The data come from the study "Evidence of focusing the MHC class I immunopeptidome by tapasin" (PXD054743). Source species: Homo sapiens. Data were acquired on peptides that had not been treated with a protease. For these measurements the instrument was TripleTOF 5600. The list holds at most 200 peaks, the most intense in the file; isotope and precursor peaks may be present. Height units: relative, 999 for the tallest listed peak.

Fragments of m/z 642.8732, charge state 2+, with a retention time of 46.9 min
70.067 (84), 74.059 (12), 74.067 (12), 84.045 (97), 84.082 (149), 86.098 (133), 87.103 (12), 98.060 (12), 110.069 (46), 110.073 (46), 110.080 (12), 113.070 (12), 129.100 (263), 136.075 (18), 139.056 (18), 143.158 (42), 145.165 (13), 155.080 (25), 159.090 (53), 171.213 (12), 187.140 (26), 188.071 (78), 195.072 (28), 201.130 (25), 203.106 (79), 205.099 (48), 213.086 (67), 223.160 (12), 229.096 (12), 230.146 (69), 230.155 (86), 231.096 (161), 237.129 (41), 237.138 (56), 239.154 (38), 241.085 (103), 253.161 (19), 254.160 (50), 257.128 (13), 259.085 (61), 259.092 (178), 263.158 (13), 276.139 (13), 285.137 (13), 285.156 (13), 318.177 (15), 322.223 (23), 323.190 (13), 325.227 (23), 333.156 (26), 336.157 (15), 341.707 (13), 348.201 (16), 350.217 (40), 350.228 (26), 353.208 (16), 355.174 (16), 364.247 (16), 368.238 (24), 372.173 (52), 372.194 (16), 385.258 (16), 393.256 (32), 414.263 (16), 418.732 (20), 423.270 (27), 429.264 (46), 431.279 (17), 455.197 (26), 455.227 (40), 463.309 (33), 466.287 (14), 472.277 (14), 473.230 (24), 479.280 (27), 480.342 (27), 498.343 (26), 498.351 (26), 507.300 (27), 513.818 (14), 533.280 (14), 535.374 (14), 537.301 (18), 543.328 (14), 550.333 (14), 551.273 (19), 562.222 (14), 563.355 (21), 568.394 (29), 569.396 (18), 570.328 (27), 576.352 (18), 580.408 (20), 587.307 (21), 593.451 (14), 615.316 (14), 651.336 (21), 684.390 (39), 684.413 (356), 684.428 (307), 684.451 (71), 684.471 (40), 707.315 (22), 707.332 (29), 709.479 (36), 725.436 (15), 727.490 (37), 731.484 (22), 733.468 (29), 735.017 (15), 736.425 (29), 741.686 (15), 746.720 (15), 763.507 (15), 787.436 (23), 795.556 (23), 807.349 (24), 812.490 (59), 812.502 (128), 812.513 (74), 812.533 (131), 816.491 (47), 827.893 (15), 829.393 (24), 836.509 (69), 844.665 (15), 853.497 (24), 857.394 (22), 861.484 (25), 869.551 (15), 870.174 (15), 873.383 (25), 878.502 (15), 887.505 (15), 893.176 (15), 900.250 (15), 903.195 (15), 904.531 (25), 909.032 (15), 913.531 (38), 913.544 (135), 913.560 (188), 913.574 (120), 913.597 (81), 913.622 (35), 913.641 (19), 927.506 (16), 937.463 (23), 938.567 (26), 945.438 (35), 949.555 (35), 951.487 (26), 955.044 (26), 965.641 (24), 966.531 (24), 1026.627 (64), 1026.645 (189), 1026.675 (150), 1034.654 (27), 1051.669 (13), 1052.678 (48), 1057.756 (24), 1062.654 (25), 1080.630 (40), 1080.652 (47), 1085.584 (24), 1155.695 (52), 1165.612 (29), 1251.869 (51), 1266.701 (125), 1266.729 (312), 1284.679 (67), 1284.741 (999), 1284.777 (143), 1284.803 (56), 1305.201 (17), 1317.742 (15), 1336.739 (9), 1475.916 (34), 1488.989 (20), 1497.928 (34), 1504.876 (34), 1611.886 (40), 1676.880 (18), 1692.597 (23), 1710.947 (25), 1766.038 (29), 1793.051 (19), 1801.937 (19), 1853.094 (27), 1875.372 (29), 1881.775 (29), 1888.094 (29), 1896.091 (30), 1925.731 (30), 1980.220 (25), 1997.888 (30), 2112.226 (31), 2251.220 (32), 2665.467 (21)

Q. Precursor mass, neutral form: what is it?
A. It comes to 1283.732 Da, via (m/z − 1.00728) × 2.

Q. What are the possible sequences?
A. EELTKPRLLW, 99%

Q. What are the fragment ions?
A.
- 205.099: y1
- 318.177: y2
- 684.413: y5
- 812.513: y6
- 913.560: y7
- 1026.645: y8
- 513.818: y8(2+)
- 1155.695: y9
- 259.092: b2
- 372.173: b3
- 473.230: b4
- 1080.652: b9
- 570.328: y4-NH3
- 241.085: b2-H2O
- 418.732: b7-H2O(2+)
- 949.555: b8-H2O
- 231.096: a2
- 472.277: ELTK internal
- 70.067: imm P
- 74.059: imm T
- 84.045: imm E-H2O
- 84.082: imm K-NH3
- 86.098: imm L/I
- 159.090: imm W
- 87.103: imm L/I iso1

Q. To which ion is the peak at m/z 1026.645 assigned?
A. The signal at m/z 1026.645 is annotated y8: the last 8 residues (LTKPRLLW), charge 1+.

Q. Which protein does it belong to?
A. Rab proteins geranylgeranyltransferase component A 2 (CHML, P26374), residues 541 to 550.

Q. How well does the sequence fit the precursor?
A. m/z (calc) = 642.8692; error = +6.3 ppm.

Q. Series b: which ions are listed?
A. b2, b3, b4 and b9.